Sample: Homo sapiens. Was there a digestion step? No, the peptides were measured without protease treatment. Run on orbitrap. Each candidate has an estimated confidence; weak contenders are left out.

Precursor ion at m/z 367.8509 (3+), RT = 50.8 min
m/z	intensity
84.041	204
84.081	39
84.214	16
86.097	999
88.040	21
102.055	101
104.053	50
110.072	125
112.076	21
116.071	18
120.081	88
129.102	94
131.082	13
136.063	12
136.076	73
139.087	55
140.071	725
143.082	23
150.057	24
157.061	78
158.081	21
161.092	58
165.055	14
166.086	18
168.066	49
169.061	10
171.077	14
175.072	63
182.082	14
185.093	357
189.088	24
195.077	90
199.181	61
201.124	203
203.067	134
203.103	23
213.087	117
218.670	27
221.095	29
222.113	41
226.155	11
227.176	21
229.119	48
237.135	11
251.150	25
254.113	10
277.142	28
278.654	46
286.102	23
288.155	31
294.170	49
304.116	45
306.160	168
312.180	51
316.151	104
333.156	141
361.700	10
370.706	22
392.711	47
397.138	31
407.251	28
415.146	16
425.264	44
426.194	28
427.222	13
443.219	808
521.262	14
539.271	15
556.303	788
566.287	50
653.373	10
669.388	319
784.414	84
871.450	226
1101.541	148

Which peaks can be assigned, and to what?
150.057 = y1 +M | 306.160 = y2 +R | 443.219 = y3 +H | 222.113 = y3^2 | 556.303 = y4 +L | 278.654 = y4^2 | 669.388 = y5 +I | 784.414 = y6 +D | 392.711 = y6^2 | 871.450 = y7 +S | 426.194 = y3-NH3 | 539.271 = y4-NH3 | 427.222 = y7-H2O^2 | 213.087 = b2-H2O | 415.146 = b4-H2O | 102.055 = a1 | 203.103 = a2 | 1101.541 = precursor | 161.092 = internal-TS-CO | 171.077 = internal-TS-H2O | 175.072 = internal-SD-CO | 189.088 = internal-TS | 199.181 = internal-IL-CO | 201.124 = internal-DI-CO | 203.067 = internal-SD | 227.176 = internal-IL | 229.119 = internal-DI | 251.150 = internal-LH | 286.102 = internal-TSD-H2O | 294.170 = internal-HR | 304.116 = internal-TSD | 316.151 = internal-SDI | 407.251 = internal-LHR | 86.097 = Imm-L/I | 88.040 = Imm-D | 104.053 = Imm-M | 110.072 = Imm-H

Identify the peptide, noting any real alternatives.
ETSDILHRM (99%)

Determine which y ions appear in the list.
y1, y2, y3, y4, y5, y6 and y7.

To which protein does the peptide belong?
Serine/threonine-protein kinase TBK1 (TBK1, Q9UHD2), residues 301 to 309.